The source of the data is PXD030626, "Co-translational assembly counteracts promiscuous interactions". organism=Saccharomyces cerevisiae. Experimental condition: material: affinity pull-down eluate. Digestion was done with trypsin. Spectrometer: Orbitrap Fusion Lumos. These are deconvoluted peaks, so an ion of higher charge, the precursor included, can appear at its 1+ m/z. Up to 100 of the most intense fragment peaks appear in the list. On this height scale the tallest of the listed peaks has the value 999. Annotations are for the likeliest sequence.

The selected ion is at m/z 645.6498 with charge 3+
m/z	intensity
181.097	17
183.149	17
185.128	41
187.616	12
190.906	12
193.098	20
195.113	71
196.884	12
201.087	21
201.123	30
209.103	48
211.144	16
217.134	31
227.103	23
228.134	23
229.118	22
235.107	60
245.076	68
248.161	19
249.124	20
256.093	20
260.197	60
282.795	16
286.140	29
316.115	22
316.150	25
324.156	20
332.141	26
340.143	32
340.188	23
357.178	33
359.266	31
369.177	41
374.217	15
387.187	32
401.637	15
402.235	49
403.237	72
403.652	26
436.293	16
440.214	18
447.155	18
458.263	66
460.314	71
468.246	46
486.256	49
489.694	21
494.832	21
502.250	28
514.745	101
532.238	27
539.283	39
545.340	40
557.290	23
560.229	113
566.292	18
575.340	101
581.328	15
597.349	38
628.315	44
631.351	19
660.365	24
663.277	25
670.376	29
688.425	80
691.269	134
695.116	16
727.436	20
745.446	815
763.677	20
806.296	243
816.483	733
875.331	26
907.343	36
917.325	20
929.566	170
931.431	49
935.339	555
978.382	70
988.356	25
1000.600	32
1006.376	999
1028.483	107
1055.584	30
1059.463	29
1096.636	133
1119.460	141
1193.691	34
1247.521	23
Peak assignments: y2 +IK (260.197); y3 +V (359.266); y4 +T (460.314); y5 +D (575.340); y6 +L (688.425); y7 +G (745.446); y8 +A (816.483); y9 +L (929.566); y10 +A (1000.600); b2 +AH (209.103); b3 +M (340.143); b5 +GY (560.229); b6 +M (691.269); b7 +D (806.296); b7++ (403.652); b8 +E (935.339); b9 +A (1006.376); b10 +L (1119.460); b12 +AG (1247.521); y7-H2O (727.436); b8-H2O (917.325); a5 (532.238); a6 (663.277); a8 (907.343); a9 (978.382); internal AL (185.128); internal EA (201.087); internal TV (201.123); internal LD (229.118); internal DE (245.076); internal GLD (286.140); internal DEA (316.115); internal DTV (316.150); internal AGLD (357.178); internal GLDT (387.187); internal MDEA (447.155)
Top hit: AHMGYMDEALAGLDTVIK - 99%
Elemental formula: C84H135N21O27S2
Error: -0.1 ppm
Explained intensity: 74%
Protein match: Superkiller protein 3 (SKI3, P17883)
Residues: 553-570
Neutral mass: 1933.928 Da